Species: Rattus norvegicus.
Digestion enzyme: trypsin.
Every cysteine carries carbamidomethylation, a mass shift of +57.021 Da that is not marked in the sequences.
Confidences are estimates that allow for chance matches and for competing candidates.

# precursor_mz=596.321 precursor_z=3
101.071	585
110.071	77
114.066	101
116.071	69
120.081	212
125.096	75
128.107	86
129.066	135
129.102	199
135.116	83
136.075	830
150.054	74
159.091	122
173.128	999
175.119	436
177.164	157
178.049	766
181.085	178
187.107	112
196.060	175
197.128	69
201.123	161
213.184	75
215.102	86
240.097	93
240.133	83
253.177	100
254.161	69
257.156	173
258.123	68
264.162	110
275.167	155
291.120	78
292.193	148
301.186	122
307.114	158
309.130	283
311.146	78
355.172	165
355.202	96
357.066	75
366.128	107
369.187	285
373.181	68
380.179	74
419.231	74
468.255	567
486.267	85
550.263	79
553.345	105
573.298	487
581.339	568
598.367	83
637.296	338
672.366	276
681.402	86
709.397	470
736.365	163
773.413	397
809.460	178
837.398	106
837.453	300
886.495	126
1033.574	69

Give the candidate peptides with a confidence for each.
RPDVLQQLTVSIM[+15.9949]DR (secure, 99%)

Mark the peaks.
Q immonium (101.071) | y1 (175.119) | b2 (254.161) | b6++ (355.202) | b3 (369.187) | y3-CH4SO (373.181) | b7++ (419.231) | b4 (468.255) | y4-CH4SO (486.267) | y4 (550.263) | a5 (553.345) | y5-CH4SO (573.298) | b5 (581.339) | y5 (637.296) | y6-CH4SO (672.366) | a6 (681.402) | b6 (709.397) | y6 (736.365) | y7-CH4SO (773.413) | a7 (809.460) | b7 (837.453) | y8-CH4SO (886.495) | b9-H2O (1033.574)

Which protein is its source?
Complement factor D (Cfd, P32038), residues 163 to 177.